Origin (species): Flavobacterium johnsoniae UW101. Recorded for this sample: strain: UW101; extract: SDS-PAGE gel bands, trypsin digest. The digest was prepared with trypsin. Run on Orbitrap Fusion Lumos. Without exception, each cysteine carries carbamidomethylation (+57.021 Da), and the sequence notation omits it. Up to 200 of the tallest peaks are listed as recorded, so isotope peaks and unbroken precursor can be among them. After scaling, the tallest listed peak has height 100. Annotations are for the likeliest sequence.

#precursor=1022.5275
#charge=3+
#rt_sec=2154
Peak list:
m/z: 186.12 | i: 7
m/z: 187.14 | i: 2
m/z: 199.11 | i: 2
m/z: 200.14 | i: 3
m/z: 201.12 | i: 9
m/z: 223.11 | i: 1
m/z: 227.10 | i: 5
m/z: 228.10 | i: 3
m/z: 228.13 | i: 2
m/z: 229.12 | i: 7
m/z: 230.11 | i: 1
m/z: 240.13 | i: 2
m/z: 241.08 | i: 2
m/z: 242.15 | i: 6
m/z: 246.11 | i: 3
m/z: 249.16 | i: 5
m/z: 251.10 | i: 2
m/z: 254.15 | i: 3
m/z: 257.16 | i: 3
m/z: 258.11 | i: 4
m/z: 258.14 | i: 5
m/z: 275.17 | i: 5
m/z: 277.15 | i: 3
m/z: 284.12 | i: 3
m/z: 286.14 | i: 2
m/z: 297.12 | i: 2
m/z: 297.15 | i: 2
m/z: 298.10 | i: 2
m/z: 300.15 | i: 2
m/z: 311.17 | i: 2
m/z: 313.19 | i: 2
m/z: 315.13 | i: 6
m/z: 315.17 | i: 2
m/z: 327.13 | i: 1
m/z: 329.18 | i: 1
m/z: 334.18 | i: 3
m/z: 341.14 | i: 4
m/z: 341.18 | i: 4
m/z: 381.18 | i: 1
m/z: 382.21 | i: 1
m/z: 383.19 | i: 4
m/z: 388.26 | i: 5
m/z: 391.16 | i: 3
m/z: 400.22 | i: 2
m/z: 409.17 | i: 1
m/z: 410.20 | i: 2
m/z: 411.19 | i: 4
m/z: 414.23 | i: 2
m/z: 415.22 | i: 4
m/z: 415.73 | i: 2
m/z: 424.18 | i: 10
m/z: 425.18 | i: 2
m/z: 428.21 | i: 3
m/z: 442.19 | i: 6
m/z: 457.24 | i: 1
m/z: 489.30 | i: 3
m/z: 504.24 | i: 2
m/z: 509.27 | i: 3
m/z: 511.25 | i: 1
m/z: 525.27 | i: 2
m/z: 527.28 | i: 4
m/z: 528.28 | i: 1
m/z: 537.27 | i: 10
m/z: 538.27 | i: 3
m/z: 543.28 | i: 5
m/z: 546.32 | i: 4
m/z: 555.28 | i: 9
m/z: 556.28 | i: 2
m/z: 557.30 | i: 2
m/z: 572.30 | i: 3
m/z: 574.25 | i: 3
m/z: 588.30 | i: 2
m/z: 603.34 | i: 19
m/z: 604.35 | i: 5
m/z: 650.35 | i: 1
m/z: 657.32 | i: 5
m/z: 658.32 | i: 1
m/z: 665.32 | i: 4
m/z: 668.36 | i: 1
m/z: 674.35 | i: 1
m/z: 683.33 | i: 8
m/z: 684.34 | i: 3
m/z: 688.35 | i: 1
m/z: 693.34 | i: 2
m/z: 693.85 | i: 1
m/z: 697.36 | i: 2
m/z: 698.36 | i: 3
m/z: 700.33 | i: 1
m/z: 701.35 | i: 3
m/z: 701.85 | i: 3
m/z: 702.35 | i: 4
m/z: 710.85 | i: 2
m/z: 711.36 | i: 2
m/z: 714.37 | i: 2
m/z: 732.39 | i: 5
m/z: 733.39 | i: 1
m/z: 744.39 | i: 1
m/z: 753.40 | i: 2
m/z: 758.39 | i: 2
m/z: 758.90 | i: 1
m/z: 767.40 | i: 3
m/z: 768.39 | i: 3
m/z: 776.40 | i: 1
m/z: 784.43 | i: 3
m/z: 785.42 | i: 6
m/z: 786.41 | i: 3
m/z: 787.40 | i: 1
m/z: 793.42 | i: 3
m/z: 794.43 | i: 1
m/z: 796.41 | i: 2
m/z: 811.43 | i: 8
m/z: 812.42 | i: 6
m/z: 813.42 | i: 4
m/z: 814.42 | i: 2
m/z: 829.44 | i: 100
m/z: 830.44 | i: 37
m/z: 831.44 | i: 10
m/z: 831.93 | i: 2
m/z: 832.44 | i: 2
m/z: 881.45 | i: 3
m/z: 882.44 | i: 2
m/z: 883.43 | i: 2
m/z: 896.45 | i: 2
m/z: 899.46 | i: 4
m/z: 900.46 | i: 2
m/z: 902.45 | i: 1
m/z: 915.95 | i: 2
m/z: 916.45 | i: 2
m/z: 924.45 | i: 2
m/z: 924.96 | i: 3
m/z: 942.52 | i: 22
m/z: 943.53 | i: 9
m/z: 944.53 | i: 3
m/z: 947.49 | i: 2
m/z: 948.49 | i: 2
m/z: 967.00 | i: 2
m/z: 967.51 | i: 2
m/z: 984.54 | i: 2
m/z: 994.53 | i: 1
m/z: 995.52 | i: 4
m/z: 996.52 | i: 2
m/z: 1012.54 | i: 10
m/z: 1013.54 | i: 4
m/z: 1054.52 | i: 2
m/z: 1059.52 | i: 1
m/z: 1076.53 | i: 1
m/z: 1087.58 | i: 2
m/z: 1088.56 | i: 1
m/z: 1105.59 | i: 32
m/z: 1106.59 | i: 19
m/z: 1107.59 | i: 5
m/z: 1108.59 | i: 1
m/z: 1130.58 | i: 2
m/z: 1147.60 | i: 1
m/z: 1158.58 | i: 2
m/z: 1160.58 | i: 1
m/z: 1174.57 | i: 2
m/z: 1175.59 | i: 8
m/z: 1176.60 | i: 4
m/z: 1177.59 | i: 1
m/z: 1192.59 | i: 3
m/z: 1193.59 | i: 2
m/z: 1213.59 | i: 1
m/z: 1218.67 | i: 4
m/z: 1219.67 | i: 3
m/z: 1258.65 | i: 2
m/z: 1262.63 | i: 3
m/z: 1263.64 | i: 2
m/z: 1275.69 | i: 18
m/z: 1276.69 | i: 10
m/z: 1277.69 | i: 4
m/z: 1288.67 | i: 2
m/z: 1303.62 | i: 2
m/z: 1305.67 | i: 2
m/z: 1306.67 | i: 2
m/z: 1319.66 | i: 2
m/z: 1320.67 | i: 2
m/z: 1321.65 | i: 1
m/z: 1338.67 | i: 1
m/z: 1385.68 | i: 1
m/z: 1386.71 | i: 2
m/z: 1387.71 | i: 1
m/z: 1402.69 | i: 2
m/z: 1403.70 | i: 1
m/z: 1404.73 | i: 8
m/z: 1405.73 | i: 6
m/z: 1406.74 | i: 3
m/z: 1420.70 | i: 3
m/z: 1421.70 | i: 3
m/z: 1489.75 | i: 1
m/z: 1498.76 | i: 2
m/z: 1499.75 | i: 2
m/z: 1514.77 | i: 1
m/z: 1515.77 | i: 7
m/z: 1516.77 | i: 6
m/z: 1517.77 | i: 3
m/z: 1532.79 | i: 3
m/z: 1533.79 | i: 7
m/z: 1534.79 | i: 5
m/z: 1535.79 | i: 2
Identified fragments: int(GK) = 186.12, b4-NH3++ = 199.11, int(NI-CO) = 200.14, a2 = 201.12, int(YS-CO) = 223.11, int(PE) = 227.10, int(SGT-H2O) = 228.10, int(NI) = 228.13, b2 = 229.12, int(QE-CO) = 230.11, int(IQ) = 242.15, int(SGT) = 246.11, int(IY-CO) = 249.16, int(YS) = 251.10, y2-H2O = 257.16, int(QE) = 258.11, a3 = 258.14, y2 = 275.17, int(IY) = 277.15, int(PEG) = 284.12, b3 = 286.14, int(QEG-H2O) = 297.12, int(EGK-H2O) = 297.15, int(EGI) = 300.15, int(QEG) = 315.13, int(EGK) = 315.17, int(GGTI) = 329.18, int(GIY) = 334.18, int(PEGG) = 341.14, y3 = 388.26, int(GTIQ) = 400.22, int(YSGT) = 409.17, b4 = 414.23, y8++ = 415.22, y8++ M+1 = 415.73, int(IQEG) = 428.21, int(PEGGT) = 442.19, y4 = 489.30, b5-H2O = 525.27, b5 = 543.28, y5 = 546.32, int(PEGGTI) = 555.28, int(PEGGTI) M+1 = 556.28, y6 = 603.34, y6 M+1 = 604.35, b6 = 657.32, b6 M+1 = 658.32, b13++ = 710.85, b13++ M+1 = 711.36, y7-H2O = 714.37, y7 = 732.39, y7 M+1 = 733.39, b14-H2O++ = 758.39, b14-H2O++ M+1 = 758.90, b14++ = 767.40, b7-NH3 = 768.39, b7 = 785.42, b7 M+1 = 786.41, y8-H2O = 811.43, y8-NH3 = 812.42, y8-NH3 M+1 = 813.42, y8-NH3 M+2 = 814.42, y8 = 829.44, y8 M+1 = 830.44, y8 M+2 = 831.44, y8 M+3 = 832.44, b8-H2O = 881.45, b8-NH3 = 882.44, b8-NH3 M+1 = 883.43, b8 = 899.46, b8 M+1 = 900.46, b17-NH3++ = 915.95, b17-NH3++ M+1 = 916.45, b17++ = 924.45, b17++ M+1 = 924.96, y9 = 942.52, y9 M+1 = 943.53, y9 M+2 = 944.53, a9 = 984.54, b9-H2O = 994.53, b9-NH3 = 995.52, b9-NH3 M+1 = 996.52, b9 = 1012.54, b9 M+1 = 1013.54, y10-H2O = 1087.58, y10-NH3 = 1088.56, y10 = 1105.59, y10 M+1 = 1106.59, y10 M+2 = 1107.59, y10 M+3 = 1108.59, b10-NH3 = 1158.58, b10 = 1175.59, b10 M+1 = 1176.60, y11 = 1218.67, y11 M+1 = 1219.67, b11 = 1262.63, b11 M+1 = 1263.64, y12 = 1275.69, y12 M+1 = 1276.69, y12 M+2 = 1277.69, b12 = 1319.66, b12 M+1 = 1320.67, y13-H2O = 1386.71, y13-H2O M+1 = 1387.71, b13-H2O = 1402.69, b13-H2O M+1 = 1403.70, y13 = 1404.73, y13 M+1 = 1405.73, y13 M+2 = 1406.74, b13 = 1420.70, b13 M+1 = 1421.70, y14-H2O = 1514.77, b14-H2O = 1515.77, b14-H2O M+1 = 1516.77, b14-H2O M+2 = 1517.77, y14 = 1532.79, b14 = 1533.79, b14 M+1 = 1534.79, b14 M+2 = 1535.79
Suggested sequence: VEGKENKNIYSGTIQEGIYLPEGGTIQK (0.99)
PTMs: none
Calculated monoisotopic mass: 3064.5717 Da
Mass error: -3.6 ppm
Bond coverage: 25 of 27
Taxon: Flavobacterium johnsoniae
Neutral mass: 3064.561 Da
Order taken from the database: V1-E2, Q27-K28